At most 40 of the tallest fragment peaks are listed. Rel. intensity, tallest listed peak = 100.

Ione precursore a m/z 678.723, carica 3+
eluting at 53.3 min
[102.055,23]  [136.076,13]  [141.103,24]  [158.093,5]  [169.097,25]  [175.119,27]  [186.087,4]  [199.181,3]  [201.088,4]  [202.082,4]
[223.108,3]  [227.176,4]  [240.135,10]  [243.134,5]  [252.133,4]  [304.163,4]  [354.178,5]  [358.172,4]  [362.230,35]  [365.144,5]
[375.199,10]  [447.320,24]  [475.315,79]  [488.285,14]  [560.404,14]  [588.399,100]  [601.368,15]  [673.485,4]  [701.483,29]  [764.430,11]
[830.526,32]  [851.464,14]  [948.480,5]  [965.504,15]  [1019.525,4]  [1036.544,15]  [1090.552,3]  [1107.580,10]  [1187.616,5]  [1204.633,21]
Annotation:
  175.119 y1
  304.163 y2
  375.199 y3
  488.285 y4
  601.368 y5
  764.430 y6
  851.464 y7
  965.504 y8
  1036.544 y9
  1107.580 y10
  1204.633 y11
  362.230 b1
  475.315 b2
  588.399 b3
  701.483 b4
  830.526 b5
  158.093 y1-NH3
  358.172 y3-NH3
  948.480 y8-NH3
  1019.525 y9-NH3
  1090.552 y10-NH3
  1187.616 y11-NH3
  447.320 a2
  560.404 a3
  141.103 int. PA-CO
  169.097 int. PA
  186.087 int. AN
  199.181 int. LL-CO
  201.088 int. AE
  202.082 int. NS
  227.176 int. LL
  240.135 int. PAA
  243.134 int. IE
  354.178 int. PAAN
  365.144 int. NSY
  102.055 Imm-E
  136.076 Imm-Y
Proposed sequence: [+304.2054]-GLLIEPAANSYLLAER
Confidence: secure, 99%
Modifications: an iTRAQ 8-plex tag on the N-terminus; Molecular formula: C85[13C]7H152N23[15N]O27; Theoretical neutral mass: 2033.1464 Da; Bonds covered: 15 of 15

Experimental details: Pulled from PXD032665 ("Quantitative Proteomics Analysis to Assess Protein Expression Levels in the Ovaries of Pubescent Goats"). Organism: Capra hircus. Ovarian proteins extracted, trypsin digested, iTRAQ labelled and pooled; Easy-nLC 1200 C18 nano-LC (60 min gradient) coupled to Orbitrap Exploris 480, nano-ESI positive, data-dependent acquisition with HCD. Experimental condition: strain: Anhui white goat; material: ovary; itraq mix: prepubertal and pubertal ovaries. Protein cleavage by trypsin.